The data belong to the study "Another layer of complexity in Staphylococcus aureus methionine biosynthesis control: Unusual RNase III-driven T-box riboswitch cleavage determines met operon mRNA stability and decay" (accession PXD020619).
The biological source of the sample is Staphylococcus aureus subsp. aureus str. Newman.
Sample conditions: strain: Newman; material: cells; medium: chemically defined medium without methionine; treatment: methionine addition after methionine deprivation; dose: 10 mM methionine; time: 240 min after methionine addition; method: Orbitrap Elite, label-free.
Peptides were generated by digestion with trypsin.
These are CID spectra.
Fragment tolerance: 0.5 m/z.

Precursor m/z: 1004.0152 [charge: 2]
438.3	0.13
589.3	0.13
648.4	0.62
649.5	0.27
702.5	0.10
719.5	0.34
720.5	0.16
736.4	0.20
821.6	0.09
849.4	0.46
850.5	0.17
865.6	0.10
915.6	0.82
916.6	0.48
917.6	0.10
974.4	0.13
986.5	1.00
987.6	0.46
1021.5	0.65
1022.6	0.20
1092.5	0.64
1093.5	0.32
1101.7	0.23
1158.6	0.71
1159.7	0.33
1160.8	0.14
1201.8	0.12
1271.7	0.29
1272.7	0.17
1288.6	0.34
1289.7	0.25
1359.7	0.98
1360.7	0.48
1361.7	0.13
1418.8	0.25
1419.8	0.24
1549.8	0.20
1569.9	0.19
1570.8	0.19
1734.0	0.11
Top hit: KAEEMFLGDAPVAPIYQK
Match confidence: 0.99
Mods: none
Elemental formula: C92H143N21O27S
Mass error: -1.2 ppm
Bonds covered: 10 of 17
Source protein: Uncharacterized protein (NWMN_0860, A0A0H3K7T7)
Residues: 492-509
Species: Staphylococcus aureus
Neutral mass: 2006.016 Da
Stretches of unproven order: K1-E4, P11-V12, P14-I15, Y16-K18
Matched peaks:
y3 438.3
b5 589.3
y5 648.4
y5 isotope 649.5
y6-NH3 702.5
y6 719.5
y6 isotope 720.5
b6 736.4
b7 849.4
b7 isotope 850.5
y8 915.6
y8 isotope 916.6
y9 986.5
y9 isotope 987.6
b9 1021.5
b9 isotope 1022.6
b10 1092.5
b10 isotope 1093.5
y10 1101.7
y11 1158.6
y11 isotope 1159.7
y12 1271.7
y12 isotope 1272.7
b12 1288.6
b12 isotope 1289.7
b13 1359.7
b13 isotope 1360.7
y13 1418.8
y13 isotope 1419.8
y14 1549.8
b15 1569.9
b15 isotope 1570.8